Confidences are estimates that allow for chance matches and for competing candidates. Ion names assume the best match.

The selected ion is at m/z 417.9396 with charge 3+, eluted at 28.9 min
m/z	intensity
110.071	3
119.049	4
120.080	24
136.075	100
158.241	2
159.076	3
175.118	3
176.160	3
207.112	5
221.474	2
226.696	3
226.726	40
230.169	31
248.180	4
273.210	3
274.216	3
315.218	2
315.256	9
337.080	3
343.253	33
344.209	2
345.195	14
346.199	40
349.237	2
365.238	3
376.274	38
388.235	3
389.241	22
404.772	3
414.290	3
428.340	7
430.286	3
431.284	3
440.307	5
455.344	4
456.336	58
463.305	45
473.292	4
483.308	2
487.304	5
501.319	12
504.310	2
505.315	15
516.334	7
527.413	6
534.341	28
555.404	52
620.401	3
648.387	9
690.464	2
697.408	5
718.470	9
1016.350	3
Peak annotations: 136.075 = imm. Y, 159.076 = internal AS, 230.169 = tag ion, 315.256 = a1, 343.253 = b1, 376.274 = y1, 428.340 = a2, 456.336 = b2, 463.305 = y2, 516.334 = y3-18, 527.413 = a3, 534.341 = y3, 555.404 = b3, 690.464 = a4, 697.408 = y4, 718.470 = b4
Suggested sequence: [+229.1629]-LLVYASK[+229.1629] (confidence 99%)
Mods: a TMT 6/10/11-plex tag on the N-terminus and a TMT 6/10/11-plex tag on K7; Chemical formula: C54[13C]8H104N10[15N]2O14; Precursor mass error: -2.7 ppm; Precursor neutral mass: 1250.797 Da; Stretches of unproven order: none

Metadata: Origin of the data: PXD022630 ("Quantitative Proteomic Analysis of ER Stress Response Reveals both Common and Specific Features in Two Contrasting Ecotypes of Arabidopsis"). Organism: Arabidopsis thaliana. Recorded for this sample: material: whole seedlings. Digestion of the proteins employed trypsin. Fragment spectra were generated by HCD and measured on Q Exactive.